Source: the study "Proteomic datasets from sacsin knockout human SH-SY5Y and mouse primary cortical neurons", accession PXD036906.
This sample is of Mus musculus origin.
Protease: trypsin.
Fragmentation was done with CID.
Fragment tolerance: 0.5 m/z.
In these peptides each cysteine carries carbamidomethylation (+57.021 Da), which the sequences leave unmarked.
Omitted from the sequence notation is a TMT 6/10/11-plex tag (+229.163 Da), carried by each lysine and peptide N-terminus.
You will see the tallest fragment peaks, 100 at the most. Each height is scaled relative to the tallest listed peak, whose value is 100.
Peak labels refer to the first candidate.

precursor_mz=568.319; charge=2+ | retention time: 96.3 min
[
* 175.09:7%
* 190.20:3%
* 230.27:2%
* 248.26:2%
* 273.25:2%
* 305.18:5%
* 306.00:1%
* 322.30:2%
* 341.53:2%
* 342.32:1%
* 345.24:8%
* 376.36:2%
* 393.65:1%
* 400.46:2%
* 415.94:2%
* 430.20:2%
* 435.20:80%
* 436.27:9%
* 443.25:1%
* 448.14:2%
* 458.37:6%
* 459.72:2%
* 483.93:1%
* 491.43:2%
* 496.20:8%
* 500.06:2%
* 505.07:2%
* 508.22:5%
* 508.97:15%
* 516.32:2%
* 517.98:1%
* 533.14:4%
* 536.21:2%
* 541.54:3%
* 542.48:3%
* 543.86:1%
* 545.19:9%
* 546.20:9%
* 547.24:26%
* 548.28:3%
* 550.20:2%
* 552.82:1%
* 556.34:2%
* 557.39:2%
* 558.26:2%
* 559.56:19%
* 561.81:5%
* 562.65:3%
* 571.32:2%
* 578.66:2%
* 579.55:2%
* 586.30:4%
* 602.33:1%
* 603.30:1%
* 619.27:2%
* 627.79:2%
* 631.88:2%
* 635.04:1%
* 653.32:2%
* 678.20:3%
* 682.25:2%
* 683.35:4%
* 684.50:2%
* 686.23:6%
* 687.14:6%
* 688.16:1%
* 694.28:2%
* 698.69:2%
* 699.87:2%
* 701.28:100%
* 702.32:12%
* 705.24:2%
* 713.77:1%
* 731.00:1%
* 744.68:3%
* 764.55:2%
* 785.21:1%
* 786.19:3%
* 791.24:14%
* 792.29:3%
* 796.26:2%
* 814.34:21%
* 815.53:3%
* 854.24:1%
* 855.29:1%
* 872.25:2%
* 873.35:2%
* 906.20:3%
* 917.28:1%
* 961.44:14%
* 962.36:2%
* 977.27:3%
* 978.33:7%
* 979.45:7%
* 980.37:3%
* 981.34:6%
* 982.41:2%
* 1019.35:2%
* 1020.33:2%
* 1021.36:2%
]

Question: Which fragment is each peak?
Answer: y1 +R 175.09, y3 +IF 435.20, y4 +D 550.20, y5 +Q 678.20, y6 +L 791.24, b1 +D 345.24, b3 +LQ 586.30, b4 +D 701.28, b5 +I 814.34, b6 +F 961.44, y2-NH3 305.18, y4-NH3 533.14, b4-H2O 683.35, precursor-H2O++ 559.56, y3 isotope 436.27, b4-H2O isotope 684.50, b4 isotope 702.32, y6 isotope 792.29, b5 isotope 815.53, b6 isotope 962.36

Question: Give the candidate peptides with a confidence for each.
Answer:
#1 DLQDIFR (0.95)

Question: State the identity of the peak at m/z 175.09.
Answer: The peak at m/z 175.09 is y1: the last residue (R), charge 1+.

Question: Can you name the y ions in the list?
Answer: y1, y3, y4, y5 and y6.

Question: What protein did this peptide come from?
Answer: Signal peptide peptidase-like 2B (Sppl2b, Q3TD49), residues 141 to 147 (shared; other genes: 1).